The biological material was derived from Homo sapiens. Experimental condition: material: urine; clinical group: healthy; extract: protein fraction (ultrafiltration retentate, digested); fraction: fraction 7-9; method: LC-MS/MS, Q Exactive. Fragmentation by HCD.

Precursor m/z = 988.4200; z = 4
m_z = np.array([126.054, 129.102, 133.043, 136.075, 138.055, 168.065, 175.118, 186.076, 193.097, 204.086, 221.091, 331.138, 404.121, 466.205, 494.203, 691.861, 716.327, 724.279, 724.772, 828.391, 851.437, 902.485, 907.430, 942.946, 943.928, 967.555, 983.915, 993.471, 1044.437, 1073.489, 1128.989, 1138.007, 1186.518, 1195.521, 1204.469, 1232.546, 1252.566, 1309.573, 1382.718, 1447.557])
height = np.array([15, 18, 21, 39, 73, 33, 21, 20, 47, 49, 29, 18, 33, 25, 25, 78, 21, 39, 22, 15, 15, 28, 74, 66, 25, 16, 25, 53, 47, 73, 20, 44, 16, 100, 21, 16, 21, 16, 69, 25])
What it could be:
1) GYEQSEHNVC(cam)QDIDEC(cam)TAGTHNC(cam)RADQVC(cam)INLR picked at isotope +1 - 70%
2) GYEQSEHNVC(cam)Q(deam)DIDEC(cam)TAGTHNC(cam)RADQVC(cam)INLR - 20%
Either deamidation, or the instrument picked a heavier isotope.
From protein: EGF-containing fibulin-like extracellular matrix protein 1 (EFEMP1, Q12805)
Peaks accounted for for the first candidate: [(175.118, "y1"), (902.485, "y7"), (828.391, "y13++"), (907.430, "y15++"), (942.946, "y16++"), (993.471, "y17++"), (1073.489, "y18++"), (1138.007, "y19++"), (1195.521, "y20++"), (1309.573, "y22++"), (221.091, "b2"), (1044.437, "b9"), (1204.469, "b10"), (1447.557, "b12"), (724.279, "b12++"), (1186.518, "y20-H2O++"), (193.097, "a2"), (983.915, "p-NH3++++"), (404.121, "int. C(cam)QD"), (133.043, "imm. C(cam)"), (136.075, "imm. Y")]